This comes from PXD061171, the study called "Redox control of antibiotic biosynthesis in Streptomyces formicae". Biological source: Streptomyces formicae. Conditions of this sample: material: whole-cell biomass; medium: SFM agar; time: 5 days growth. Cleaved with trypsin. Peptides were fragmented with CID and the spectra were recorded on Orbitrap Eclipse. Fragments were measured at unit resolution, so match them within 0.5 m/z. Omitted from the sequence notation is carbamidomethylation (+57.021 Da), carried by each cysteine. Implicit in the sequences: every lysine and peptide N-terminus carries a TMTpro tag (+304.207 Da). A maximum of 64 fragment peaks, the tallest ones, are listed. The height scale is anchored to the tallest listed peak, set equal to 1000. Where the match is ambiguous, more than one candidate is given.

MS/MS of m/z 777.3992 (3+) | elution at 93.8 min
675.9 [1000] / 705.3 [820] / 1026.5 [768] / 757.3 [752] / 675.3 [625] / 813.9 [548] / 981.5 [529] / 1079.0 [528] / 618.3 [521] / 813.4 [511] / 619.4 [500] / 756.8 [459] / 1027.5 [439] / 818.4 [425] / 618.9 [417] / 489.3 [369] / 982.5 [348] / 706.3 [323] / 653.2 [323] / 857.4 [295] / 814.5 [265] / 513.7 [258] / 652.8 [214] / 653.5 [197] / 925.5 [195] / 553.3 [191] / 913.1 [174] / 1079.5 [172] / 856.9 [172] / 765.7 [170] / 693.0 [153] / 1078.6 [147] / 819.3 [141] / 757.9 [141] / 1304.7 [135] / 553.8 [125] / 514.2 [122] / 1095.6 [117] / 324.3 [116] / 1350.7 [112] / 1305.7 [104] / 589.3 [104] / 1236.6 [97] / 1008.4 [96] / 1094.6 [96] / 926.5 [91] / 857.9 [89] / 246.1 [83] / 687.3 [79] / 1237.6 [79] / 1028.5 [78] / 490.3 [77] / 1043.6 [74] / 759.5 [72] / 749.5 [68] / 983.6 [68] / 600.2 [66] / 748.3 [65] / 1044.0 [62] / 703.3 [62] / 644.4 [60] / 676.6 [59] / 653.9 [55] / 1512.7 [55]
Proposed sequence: ATGEDFTPLLYLSEDQAR
Match confidence: 0.99
Competing matches: none
Error: -0.2 ppm; Backbone bonds with an ion: 10 of 17; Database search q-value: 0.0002; Protein's organism: Streptomyces formicae; Precursor neutral mass: 2329.176 Da; Order taken from the database: A1-F6, P8-L9, D15-Q16
Peaks accounted for:
* 246.1 = y2 +AR
* 489.3 = y4 +DQ
* 618.3 = y5 +E
* 705.3 = y6 +S
* 818.4 = y7 +L
* 981.5 = y8 +Y
* 1094.6 = y9 +L
* 1304.7 = y11 +PL
* 653.2 = y11++
* 703.3 = y12++ +T
* 925.5 = b6
* 1026.5 = b7 +T
* 1236.6 = b9 +PL
* 618.9 = b9++
* 675.3 = b10++ +L
* 1512.7 = b11 +Y
* 757.3 = b11++
* 813.4 = b12++ +L
* 857.4 = b13++ +S
* 1078.6 = b17++
* 600.2 = y5-H2O
* 687.3 = y6-H2O
* 1008.4 = b7-H2O
* 1095.6 = a8
* 490.3 = y4 iso1
* 706.3 = y6 iso1
* 819.3 = y7 iso1
* 926.5 = b6 iso1
* 982.5 = y8 iso1
* 1027.5 = b7 iso1
* 1237.6 = b9 iso1
* 1305.7 = y11 iso1